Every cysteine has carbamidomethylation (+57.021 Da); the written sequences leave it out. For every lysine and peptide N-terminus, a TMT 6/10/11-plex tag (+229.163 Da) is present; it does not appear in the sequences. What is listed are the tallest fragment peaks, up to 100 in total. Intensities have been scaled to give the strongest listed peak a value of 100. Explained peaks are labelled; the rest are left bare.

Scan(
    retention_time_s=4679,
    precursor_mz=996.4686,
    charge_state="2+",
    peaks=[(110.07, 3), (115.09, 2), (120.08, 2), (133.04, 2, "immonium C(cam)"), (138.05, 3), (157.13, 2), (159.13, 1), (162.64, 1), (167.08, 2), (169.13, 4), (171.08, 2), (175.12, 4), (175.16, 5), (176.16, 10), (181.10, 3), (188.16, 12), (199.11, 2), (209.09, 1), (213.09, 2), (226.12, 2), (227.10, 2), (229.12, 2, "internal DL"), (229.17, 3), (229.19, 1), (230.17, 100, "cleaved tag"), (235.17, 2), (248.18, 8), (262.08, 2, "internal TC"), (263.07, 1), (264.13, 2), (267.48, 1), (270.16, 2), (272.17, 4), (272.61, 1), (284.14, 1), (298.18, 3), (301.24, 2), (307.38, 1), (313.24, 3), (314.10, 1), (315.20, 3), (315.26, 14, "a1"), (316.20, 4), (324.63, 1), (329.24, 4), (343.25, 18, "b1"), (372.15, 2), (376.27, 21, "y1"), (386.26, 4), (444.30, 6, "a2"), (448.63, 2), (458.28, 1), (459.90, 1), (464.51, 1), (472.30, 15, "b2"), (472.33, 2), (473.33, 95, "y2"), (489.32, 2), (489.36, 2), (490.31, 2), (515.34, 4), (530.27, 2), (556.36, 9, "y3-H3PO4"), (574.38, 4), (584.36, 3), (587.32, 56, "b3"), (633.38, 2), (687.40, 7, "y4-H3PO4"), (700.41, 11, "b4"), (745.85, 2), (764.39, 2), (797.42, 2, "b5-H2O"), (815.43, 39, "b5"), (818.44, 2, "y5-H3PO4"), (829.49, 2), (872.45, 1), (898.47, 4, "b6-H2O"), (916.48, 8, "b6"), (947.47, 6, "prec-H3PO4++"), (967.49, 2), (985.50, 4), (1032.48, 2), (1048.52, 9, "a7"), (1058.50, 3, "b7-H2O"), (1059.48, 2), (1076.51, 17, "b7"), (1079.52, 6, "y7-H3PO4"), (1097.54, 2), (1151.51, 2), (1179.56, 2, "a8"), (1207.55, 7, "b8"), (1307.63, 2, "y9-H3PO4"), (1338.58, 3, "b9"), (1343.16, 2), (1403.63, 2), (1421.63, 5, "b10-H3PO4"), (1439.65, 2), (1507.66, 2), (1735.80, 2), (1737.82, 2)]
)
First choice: LEDLDTCMMT[+79.9663]PK (confidence 0.99)
Modifications: phosphorylation on T10 | Calculated monoisotopic mass: 1990.9221 Da | Backbone bonds with an ion: 11 of 11 | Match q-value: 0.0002 | Organism: Homo sapiens | Residues whose order the peaks leave open: none

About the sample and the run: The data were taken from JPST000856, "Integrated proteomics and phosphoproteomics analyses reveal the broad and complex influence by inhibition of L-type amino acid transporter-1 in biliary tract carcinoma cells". The origin of the sample is Homo sapiens. The sample: strain: KKU-100; material: biliary tract cancer cells; extract: IMAC phosphopeptide enrichment. Digest: trypsin. What were the spectra measured on? Q Exactive.